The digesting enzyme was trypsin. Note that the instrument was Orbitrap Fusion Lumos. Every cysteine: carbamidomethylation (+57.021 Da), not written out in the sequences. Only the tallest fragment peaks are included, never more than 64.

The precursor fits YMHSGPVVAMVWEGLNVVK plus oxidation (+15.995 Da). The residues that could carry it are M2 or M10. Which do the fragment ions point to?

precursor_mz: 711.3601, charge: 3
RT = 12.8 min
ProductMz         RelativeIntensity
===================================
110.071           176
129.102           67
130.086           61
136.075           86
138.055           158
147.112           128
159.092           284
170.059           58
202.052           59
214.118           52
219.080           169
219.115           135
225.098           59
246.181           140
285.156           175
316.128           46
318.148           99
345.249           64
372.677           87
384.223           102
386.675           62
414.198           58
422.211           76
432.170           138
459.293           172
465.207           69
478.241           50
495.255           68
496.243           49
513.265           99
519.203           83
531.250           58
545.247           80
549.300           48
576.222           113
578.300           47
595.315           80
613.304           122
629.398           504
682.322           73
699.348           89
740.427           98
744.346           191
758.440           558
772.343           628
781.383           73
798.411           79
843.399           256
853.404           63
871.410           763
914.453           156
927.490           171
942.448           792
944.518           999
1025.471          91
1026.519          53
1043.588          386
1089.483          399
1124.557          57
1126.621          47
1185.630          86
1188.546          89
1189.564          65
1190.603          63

The evidence from b(7) at 772.343, b(8) at 871.410 and b(9) at 942.448 fits M10 and not M2. The peptide is YMHSGPVVAM[+15.9949]VWEGLNVVK; the site is M10.

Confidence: 99%
Annotation: immonium H at 110.071, y(1)-H2O at 129.102, y(1)-NH3 at 130.086, immonium Y at 136.075, y(1) at 147.112, immonium W at 159.092, int NV at 214.118, int AM[+15.9949] at 219.080, int HS at 225.098, y(2) at 246.181, int GLN at 285.156, int WE at 316.128, int VAM[+15.9949] at 318.148, y(3) at 345.249, int GLNV at 384.223, b(7)^2+ at 386.675, int EGLN at 414.198, b(3) at 432.170, y(4) at 459.293, b(4) at 519.203, b(10)^2+ at 545.247, b(5) at 576.222, y(6) at 629.398, y(7)-H2O at 740.427, a(7) at 744.346, y(7) at 758.440, b(7) at 772.343, b(8)-H2O at 853.404, b(8) at 871.410, a(9) at 914.453, y(8)-NH3 at 927.490, b(9) at 942.448, y(8) at 944.518, y(9) at 1043.588, b(10) at 1089.483, b(11)-CH4SO at 1124.557, y(10)-CH4SO at 1126.621, b(11) at 1188.546